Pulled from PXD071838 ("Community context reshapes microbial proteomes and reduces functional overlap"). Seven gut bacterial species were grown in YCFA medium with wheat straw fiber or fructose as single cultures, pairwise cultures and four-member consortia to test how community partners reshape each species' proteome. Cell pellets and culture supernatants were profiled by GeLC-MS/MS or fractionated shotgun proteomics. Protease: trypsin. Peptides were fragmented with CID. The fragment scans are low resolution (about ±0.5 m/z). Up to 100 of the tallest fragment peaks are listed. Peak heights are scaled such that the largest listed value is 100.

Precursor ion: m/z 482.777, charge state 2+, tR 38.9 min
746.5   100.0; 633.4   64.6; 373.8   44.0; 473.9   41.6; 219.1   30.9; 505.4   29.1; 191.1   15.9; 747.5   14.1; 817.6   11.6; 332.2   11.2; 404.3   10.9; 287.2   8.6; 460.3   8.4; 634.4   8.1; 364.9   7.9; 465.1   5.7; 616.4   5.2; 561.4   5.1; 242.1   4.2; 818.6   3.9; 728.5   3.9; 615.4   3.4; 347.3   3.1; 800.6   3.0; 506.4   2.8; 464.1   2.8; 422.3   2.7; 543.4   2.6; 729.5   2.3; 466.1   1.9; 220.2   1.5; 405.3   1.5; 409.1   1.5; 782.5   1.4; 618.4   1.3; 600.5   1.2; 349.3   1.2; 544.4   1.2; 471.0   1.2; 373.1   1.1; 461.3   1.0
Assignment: FAIQTGSIK
Match confidence: almost certain, 99%
Runners-up: none
Formula: C44H73N11O13; Monoisotopic mass: 963.5389 Da; Protein's organism: Butyrivibrio fibrisolvens; Order not shown by the fragments: S7-K9
Labelled peaks: 347.3 y3, 404.3 y4, 505.4 y5, 633.4 y6, 746.5 y7, 373.8 y7^2, 817.6 y8, 219.1 b2, 332.2 b3, 460.3 b4, 561.4 b5, 618.4 b6, 615.4 y6-H2O, 616.4 y6-NH3, 728.5 y7-H2O, 364.9 y7-H2O^2, 543.4 b5-H2O, 191.1 a2, 473.9 precursor-H2O^2, 405.3 y4 13C, 461.3 b4 13C, 506.4 y5 13C, 634.4 y6 13C, 747.5 y7 13C